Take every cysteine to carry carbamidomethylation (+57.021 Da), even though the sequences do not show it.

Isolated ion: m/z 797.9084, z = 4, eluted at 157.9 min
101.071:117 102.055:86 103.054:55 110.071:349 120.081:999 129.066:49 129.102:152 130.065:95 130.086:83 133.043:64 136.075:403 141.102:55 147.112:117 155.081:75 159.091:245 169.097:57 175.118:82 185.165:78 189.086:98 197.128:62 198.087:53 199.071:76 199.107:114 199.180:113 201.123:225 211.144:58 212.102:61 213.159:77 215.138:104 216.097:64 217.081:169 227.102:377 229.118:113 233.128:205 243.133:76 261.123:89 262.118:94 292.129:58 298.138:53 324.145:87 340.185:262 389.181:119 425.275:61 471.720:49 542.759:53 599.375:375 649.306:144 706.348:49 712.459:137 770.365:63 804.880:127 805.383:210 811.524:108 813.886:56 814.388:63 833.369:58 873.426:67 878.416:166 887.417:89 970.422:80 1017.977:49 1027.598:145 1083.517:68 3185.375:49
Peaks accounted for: y1 (147.112), y5 (599.375), y6 (712.459), y7 (811.524), y9 (1027.598), b2 (262.118), b5++ (324.145), b6 (833.369), b7 (970.422), b8 (1083.517), b10++ (649.306), b12++ (770.365), b13++ (813.886), b14++ (887.417), y1-H2O (129.102), y1-NH3 (130.086), b13-H2O++ (804.880), b14-H2O++ (878.416), int. IV-CO (185.165), int. ES-CO (189.086), int. NT-H2O (198.087), int. ES-H2O (199.071), int. PE-CO (199.107), int. DI-CO (201.123), int. IP (211.144), int. IV (213.159), int. IE-CO (215.138), int. NT (216.097), int. ES (217.081), int. PE (227.102), int. DI (229.118), int. PY-CO (233.128), int. IE (243.133), int. PY (261.123), int. YQ (292.129), int. IPE (340.185), int. PYQ (389.181), imm(Q) (101.071), imm(E) (102.055), imm(H) (110.071), imm(F) (120.081), imm(Y) (136.075), imm(W) (159.091), b13-H2O++ isotope (805.383), b13++ isotope (814.388)
Leading candidate: FNTFHWHIVDIESFPYQSEVIPELIK (confidence 0.99)
PTMs: none | Monoisotopic mass: 3187.6019 Da | Mass error: +0.8 ppm | Matched intensity: 85% | Bond coverage: 14 of 25 | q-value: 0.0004 | Protein match: Beta-hexosaminidase (Bma-hex-1, A0A4E9EV86) | Taxon: Brugia malayi | Observed mass: 3187.604 Da | Order not shown by the fragments: F1-N2, T3-H5, V9-D10, I11-E12, P15-Q17, S18-E19, P22-I25

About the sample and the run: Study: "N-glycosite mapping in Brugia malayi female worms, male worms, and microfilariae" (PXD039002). Organism of origin: Brugia malayi. For digestion, trypsin was used. Tandem mass spectra were obtained on Q Exactive by means of HCD fragmentation.